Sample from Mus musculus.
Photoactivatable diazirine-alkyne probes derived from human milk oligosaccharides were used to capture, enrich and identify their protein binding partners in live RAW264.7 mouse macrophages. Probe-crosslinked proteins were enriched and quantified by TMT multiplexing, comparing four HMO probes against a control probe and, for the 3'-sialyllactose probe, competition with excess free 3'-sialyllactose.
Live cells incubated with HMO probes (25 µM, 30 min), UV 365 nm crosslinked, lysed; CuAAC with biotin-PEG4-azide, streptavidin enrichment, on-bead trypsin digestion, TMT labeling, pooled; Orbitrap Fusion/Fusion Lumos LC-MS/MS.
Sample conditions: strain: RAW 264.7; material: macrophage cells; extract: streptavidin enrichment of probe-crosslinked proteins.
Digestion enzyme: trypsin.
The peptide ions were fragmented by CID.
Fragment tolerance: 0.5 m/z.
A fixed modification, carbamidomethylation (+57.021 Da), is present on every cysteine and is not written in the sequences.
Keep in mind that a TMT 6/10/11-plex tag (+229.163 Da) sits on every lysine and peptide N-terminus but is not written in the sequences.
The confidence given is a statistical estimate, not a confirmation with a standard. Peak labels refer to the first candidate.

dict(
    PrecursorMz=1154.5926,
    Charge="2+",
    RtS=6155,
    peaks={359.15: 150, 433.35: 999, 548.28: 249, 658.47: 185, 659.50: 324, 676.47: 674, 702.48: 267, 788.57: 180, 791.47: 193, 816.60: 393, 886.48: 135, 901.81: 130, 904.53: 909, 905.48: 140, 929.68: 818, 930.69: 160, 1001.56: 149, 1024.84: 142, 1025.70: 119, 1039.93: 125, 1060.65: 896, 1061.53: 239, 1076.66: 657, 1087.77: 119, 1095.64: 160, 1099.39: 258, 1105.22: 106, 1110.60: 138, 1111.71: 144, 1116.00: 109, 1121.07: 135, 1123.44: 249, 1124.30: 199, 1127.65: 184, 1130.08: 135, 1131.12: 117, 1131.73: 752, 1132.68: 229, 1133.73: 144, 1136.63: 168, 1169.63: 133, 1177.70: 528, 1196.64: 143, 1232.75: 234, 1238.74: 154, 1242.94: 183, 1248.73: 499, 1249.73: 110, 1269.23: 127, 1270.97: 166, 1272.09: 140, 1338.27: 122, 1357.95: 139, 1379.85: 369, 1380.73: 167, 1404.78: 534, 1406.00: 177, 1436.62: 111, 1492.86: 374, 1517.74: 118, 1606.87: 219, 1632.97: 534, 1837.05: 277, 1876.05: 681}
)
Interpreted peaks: 433.35 y2, 548.28 y3, 676.47 y4, 791.47 y5, 904.53 y6, 1076.66 y8, 1177.70 y9, 1248.73 y10, 1379.85 y11, 1492.86 y12, 1606.87 y13, 1837.05 y15, 702.48 b4, 816.60 b5, 929.68 b6, 1060.65 b7, 1131.73 b8, 1232.75 b9, 1404.78 b11, 1517.74 b12, 1632.97 b13, 1876.05 b15, 658.47 y4-H2O, 659.50 y4-NH3, 1001.56 y7-H2O, 788.57 a5, 905.48 y6 isotope, 930.69 b6 isotope, 1061.53 b7 isotope, 1132.68 b8 isotope, 1249.73 y10 isotope, 1380.73 y11 isotope
What it could be:
1. EITENLMATGDLDQDGK (high, 99%)
Modified residues: only the fixed ones
Chemical formula: C91[13C]8H164N22[15N]2O36S
Monoisotopic mass: 2307.1670 Da
Matched intensity: 73%
Source protein: Plastin-2 (Lcp1, Q61233)
Protein positions: 52-68
Taxon: Mus musculus